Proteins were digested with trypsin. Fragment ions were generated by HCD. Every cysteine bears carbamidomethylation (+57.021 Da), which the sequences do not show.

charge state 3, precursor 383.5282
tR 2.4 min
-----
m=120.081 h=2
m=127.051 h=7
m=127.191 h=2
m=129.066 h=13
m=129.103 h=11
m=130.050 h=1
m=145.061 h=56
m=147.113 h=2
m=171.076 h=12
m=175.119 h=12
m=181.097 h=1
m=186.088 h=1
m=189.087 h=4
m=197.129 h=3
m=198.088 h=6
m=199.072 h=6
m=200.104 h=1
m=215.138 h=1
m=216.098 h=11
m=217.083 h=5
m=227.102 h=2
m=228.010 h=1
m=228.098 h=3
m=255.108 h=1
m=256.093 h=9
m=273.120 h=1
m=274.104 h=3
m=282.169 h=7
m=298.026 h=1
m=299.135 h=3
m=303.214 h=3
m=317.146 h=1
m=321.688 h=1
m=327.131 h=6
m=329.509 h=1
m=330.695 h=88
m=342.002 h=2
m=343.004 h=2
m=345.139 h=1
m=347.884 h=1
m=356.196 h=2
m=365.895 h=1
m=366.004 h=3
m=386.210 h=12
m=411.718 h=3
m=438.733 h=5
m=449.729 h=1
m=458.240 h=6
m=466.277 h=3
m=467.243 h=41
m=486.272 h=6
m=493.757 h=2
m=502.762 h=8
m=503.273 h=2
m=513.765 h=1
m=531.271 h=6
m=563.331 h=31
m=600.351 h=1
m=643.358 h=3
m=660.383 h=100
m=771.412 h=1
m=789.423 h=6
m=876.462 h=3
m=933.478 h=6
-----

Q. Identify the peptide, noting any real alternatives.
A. SGAGSEPPYKR, probability 0.99

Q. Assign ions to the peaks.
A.
mz,ion
660.383,y5
330.695,y5++
145.061,b2
467.243,y8++
563.331,y4
129.066,int(GA)
386.210,y6-H2O++
175.119,y1
216.098,b3
256.093,int(GSE-H2O)
502.762,y9++
282.169,y4++
127.051,b2-H2O
789.423,y6
933.478,y8
199.072,int(SE-H2O)
198.088,b3-H2O
486.272,int(PPYK)
531.271,y10++
458.240,y8-H2O++
438.733,y7++
217.083,int(SE)
189.087,int(SE-CO)
876.462,y7
466.277,y3
643.358,y5-NH3
274.104,int(GSE)
303.214,y2
227.102,int(EP)
493.757,y9-H2O++
186.088,int(GAG)
771.412,y6-H2O
273.120,b4
255.108,b4-H2O
345.139,int(AGSE)